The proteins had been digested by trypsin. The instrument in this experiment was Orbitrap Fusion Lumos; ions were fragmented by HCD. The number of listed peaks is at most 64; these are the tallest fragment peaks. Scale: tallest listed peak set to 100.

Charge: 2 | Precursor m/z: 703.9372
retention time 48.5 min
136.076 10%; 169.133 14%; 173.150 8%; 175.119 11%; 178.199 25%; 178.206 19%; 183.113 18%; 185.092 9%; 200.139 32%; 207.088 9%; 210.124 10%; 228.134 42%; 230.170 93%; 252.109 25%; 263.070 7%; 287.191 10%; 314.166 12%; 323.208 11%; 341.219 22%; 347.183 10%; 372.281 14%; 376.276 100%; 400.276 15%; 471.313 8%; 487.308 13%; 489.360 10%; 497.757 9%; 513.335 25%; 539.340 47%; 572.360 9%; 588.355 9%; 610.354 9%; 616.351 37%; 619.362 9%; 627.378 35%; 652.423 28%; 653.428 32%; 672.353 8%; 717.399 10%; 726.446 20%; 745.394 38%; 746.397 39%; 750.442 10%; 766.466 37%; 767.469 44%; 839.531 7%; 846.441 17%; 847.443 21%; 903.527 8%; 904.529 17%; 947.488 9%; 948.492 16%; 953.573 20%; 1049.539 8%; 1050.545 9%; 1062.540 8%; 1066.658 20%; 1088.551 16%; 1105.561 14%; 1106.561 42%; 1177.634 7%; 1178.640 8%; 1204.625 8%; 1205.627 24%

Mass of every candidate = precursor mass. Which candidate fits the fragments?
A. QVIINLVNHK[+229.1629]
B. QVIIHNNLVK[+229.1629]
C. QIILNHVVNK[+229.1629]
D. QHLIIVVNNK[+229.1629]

A

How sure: 99%
Labelled peaks:
| m/z | ion |
|---|---|
| 376.276 | y1 +K[+229.1629] |
| 513.335 | y2 +H |
| 627.378 | y3 +N |
| 726.446 | y4 +V |
| 839.531 | y5 +L |
| 953.573 | y6 +N |
| 1066.658 | y7 +I |
| 228.134 | b2 +QV |
| 341.219 | b3 +I |
| 610.354 | y3-NH3 |
| 210.124 | b2-H2O |
| 323.208 | b3-H2O |
| 200.139 | a2 |
| 230.170 | tag ion |